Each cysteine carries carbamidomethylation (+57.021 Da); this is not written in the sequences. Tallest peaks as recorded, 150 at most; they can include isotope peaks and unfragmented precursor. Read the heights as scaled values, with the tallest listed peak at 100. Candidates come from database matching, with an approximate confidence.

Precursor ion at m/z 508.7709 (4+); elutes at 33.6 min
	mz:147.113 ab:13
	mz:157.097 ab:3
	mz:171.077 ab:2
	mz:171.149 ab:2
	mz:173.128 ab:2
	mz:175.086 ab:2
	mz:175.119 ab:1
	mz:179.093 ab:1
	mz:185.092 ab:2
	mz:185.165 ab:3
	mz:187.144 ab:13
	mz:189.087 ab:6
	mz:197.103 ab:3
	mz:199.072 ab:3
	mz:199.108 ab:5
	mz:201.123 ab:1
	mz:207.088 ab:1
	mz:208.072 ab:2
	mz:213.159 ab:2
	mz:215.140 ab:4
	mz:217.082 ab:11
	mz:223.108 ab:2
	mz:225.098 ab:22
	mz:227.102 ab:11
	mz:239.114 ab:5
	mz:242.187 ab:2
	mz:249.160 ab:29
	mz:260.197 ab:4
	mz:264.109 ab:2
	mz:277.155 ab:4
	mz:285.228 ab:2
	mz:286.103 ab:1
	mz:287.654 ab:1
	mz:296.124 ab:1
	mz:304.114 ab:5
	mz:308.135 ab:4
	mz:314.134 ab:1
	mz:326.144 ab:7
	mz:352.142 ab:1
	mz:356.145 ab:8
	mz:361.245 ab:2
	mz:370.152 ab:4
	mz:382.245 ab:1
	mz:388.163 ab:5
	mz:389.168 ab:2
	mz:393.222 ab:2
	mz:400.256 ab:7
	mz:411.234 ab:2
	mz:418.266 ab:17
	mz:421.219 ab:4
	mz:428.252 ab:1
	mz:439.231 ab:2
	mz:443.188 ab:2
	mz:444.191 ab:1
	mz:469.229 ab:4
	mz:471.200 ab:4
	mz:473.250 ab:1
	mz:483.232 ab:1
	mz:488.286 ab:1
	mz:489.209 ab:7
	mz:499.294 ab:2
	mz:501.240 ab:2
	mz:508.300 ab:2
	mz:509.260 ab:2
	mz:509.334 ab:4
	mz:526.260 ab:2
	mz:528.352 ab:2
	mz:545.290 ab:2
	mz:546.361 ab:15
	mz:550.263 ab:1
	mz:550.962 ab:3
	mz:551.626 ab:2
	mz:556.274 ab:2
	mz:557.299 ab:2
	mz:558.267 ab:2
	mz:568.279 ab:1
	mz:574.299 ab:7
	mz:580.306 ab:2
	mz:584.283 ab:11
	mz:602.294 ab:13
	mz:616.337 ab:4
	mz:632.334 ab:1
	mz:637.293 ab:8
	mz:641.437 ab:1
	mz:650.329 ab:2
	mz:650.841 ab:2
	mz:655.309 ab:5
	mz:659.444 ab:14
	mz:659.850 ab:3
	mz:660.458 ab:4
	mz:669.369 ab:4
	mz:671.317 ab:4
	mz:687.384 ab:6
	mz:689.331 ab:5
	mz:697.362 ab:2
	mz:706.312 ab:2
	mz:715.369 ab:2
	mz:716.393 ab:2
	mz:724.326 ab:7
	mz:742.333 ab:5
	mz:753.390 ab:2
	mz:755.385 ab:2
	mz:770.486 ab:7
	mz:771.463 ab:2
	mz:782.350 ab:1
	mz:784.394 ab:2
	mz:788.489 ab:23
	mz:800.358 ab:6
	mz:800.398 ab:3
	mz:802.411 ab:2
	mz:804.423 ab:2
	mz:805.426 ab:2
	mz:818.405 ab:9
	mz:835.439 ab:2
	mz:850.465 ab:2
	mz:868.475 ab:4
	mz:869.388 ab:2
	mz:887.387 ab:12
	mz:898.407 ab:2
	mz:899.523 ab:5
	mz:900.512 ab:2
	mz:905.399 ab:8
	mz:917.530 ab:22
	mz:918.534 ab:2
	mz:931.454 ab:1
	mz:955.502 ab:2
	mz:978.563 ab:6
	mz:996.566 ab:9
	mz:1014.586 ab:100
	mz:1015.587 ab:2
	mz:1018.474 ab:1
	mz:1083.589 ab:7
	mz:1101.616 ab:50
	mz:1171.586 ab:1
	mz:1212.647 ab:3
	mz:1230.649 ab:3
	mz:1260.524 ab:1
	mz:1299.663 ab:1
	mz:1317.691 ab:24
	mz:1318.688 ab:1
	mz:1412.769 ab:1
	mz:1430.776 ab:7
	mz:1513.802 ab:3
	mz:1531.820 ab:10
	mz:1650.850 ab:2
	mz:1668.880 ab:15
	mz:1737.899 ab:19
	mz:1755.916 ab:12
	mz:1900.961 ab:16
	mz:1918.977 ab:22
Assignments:
147.113 y(1) +K
260.197 y(2) +L
361.245 y(3) +T
418.266 y(4) +G
546.361 y(5) +K
659.444 y(6) +L
788.489 y(7) +E
917.530 y(8) +E
1014.586 y(9) +P
1101.616 y(10) +S
1230.649 y(11) +E
1317.691 y(12) +S
1430.776 y(13) +I
1531.820 y(14) +T
1668.880 y(15) +H
1755.916 y(16) +S
1918.977 y(17) +Y
277.155 b(2) +LY
602.294 b(5) +SHT
802.411 b(7) +IS
931.454 b(8) +E
558.267 b(10)++ +SP
242.187 y(2)-H2O
400.256 y(4)-H2O
201.123 y(4)-NH3++
528.352 y(5)-H2O
641.437 y(6)-H2O
771.463 y(7)-NH3
899.523 y(8)-H2O
900.512 y(8)-NH3
996.566 y(9)-H2O
1212.647 y(11)-H2O
650.841 y(12)-NH3++
1412.769 y(13)-H2O
1513.802 y(14)-H2O
1737.899 y(16)-H2O
1900.961 y(17)-H2O
483.232 b(4)-H2O
584.283 b(5)-H2O
697.362 b(6)-H2O
784.394 b(7)-H2O
249.160 a(2)
574.299 a(5)
157.097 internal SP-CO
185.092 internal SP
187.144 internal TI-CO
189.087 internal SE-CO
197.103 internal SH-CO
199.072 internal SE-H2O
199.108 internal PE-CO
207.088 internal SH-H2O
215.140 internal TI
217.082 internal SE
225.098 internal SH
227.102 internal PE
239.114 internal HT
286.103 internal SES-H2O
296.124 internal ESP-H2O
304.114 internal SES
308.135 internal SHT-H2O
314.134 internal ESP
326.144 internal SHT
356.145 internal PEE
370.152 internal YSH-H2O
388.163 internal YSH
428.252 internal ELKG
439.231 internal SHTI
469.229 internal PEEL
489.209 internal YSHT
389.168 internal YSH isotope
918.534 y(8) isotope
1015.587 y(9) isotope
1318.688 y(12) isotope
Proposed sequence: LYSHTISESPEELKGTLK, 99%
Modifications: none | Molecular formula: C90H146N22O31 | Theoretical neutral mass: 2031.0524 Da | Precursor error: +1.0 ppm | Matched intensity: 75% | Bond coverage: 17 of 17 | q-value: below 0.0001 | Protein: Tr-type G domain-containing protein (SMACR_05788, A0A8S8ZHF0) | Residues: 393-410 | Protein's organism: Sordaria macrospora | Order not shown by the fragments: none

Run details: Sample origin: Sordaria macrospora. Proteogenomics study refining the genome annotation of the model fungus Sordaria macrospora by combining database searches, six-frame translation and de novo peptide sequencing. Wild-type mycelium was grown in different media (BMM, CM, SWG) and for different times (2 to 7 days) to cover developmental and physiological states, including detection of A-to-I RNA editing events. Sample conditions: strain: R19027 (wild type); genotype: wild type; genome: PRJNA391581; material: mycelium; time: 7 days; medium: BMM liquid medium; method: trypsin digestion, pH 8. Digest: trypsin.